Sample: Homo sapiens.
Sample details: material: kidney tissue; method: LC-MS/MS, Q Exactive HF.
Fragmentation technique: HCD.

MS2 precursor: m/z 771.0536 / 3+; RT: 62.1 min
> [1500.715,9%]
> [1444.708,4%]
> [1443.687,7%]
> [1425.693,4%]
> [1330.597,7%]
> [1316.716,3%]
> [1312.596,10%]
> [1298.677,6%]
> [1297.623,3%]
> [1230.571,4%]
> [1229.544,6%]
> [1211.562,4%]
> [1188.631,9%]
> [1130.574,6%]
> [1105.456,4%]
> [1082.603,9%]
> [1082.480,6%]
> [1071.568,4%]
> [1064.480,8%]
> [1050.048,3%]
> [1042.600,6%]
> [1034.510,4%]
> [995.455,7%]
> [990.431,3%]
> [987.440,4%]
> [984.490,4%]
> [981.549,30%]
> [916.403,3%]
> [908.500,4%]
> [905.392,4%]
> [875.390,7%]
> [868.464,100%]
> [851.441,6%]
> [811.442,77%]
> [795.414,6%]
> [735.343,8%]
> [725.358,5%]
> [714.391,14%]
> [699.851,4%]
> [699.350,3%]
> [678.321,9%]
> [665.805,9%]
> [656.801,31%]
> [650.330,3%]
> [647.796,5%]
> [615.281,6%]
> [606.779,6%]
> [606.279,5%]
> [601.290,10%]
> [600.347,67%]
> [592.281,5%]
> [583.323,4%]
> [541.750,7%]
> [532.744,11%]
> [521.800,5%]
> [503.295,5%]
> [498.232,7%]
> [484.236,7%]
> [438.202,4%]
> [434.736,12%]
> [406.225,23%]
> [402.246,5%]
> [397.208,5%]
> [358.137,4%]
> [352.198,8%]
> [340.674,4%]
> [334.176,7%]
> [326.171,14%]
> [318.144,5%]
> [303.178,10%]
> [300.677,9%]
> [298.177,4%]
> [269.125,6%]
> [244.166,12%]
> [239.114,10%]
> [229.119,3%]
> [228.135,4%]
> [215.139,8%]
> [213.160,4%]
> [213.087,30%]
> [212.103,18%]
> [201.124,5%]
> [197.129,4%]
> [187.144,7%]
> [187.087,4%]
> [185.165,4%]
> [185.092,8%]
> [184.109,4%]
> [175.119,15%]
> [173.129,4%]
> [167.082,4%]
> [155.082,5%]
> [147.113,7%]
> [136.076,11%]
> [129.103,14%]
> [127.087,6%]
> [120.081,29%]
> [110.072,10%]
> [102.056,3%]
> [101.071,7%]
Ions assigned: 175.119 [y1 +R]; 303.178 [y2 +Q]; 402.246 [y3 +V]; 503.295 [y4 +T]; 600.347 [y5 +P]; 300.677 [y5^2]; 714.391 [y6 +N]; 811.442 [y7 +P]; 406.225 [y7^2]; 868.464 [y8 +G]; 434.736 [y8^2]; 981.549 [y9 +L]; 1082.603 [y10 +T]; 1050.048 [y20^2]; 213.087 [b2 +PD]; 326.171 [b3 +L]; 397.208 [b4 +A]; 484.236 [b5 +S]; 678.321 [b7 +GH]; 735.343 [b8 +G]; 995.455 [b10 +PY]; 498.232 [b10^2]; 541.750 [b11^2 +S]; 615.281 [b12^2 +F]; 1330.597 [b13 +T]; 665.805 [b13^2]; 1443.687 [b14 +L]; 1500.715 [b15 +G]; 583.323 [y5-NH3]; 851.441 [y8-NH3]; 1298.677 [y12-H2O]; 984.490 [y19-H2O^2]; 1064.480 [b11-H2O]; 532.744 [b11-H2O^2]; 606.279 [b12-H2O^2]; 1312.596 [b13-H2O]; 656.801 [b13-H2O^2]; 1425.693 [b14-H2O]; 185.092 [a2]; 298.177 [a3]; 650.330 [a7]; 127.087 [internal-GP-CO]; 155.082 [internal-GP]; 173.129 [internal-TV-CO]; 184.109 [internal-PN-CO]; 187.144 [internal-TL-CO]; 197.129 [internal-TL-H2O]; 201.124 [internal-TV]; 212.103 [internal-PN]; 215.139 [internal-TL]; 228.135 [internal-VQ]; 229.119 [internal-DL]; 269.125 [internal-GPN]; 318.144 [internal-GPY]; 101.071 [immonium Q]; 110.072 [immonium H]; 120.081 [immonium F]; 136.076 [immonium Y]; 606.779 [b12-H2O^2 isotope]
Suggested sequence: PDLASGHGPYSFTLGPNPTVQR
Posterior probability: 0.99
Could also be: none
Chemical formula: C103H155N29O32 | Calculated monoisotopic mass: 2310.1393 Da | Intensity explained: 77% | Protein match: Cadherin-16 (CDH16, O75309) | Protein positions: 693-714 | Taxon: Homo sapiens | Neutral mass: 2310.139 Da